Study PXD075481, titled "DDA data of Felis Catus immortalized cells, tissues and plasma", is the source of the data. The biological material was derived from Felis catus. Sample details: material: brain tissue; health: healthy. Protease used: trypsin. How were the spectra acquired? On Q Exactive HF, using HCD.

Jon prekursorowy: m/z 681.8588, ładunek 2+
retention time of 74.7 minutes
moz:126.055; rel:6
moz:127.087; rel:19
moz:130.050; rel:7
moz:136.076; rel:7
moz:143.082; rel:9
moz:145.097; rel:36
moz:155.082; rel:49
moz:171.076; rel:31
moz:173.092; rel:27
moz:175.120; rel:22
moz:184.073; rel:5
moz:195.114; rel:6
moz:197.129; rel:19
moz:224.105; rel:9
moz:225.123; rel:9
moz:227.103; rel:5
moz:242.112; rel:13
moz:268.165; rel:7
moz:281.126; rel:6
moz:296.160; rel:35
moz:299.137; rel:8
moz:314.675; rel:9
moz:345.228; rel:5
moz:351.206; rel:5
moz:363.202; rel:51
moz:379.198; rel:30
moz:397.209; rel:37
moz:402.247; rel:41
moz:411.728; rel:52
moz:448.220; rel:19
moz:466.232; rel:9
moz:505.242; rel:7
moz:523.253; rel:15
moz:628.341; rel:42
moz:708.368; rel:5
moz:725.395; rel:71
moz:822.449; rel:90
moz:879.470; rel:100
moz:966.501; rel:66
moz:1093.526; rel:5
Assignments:
- y1, 175.120
- y3, 345.228
- y4, 402.247
- y6, 628.341
- y7, 725.395
- y7^2, 363.202
- y8, 822.449
- y8^2, 411.728
- y9, 879.470
- y10, 966.501
- b2, 225.123
- b3, 296.160
- b4, 397.209
- y7-17, 708.368
- b4-18, 379.198
- b5-18, 466.232
- b6-18, 523.253
- a2, 197.129
- a3, 268.165
- internal GP-28, 127.087
- internal AT-28, 145.097
- internal GP, 155.082
- internal AT, 173.092
- internal PP, 195.114
- internal SGP-18, 224.105
- internal PE, 227.103
- internal SGP, 242.112
Suggested sequence: (pyro)-QIATSGPPPEGGLR (confidence 0.99)
Chemical formula: C59H95N17O20
Error: +6.7 ppm
Backbone bonds with an ion: 10 of 13
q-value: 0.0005
Observed mass: 1361.703 Da
Order taken from the database: Q1-I2, P9-E10, G12-L13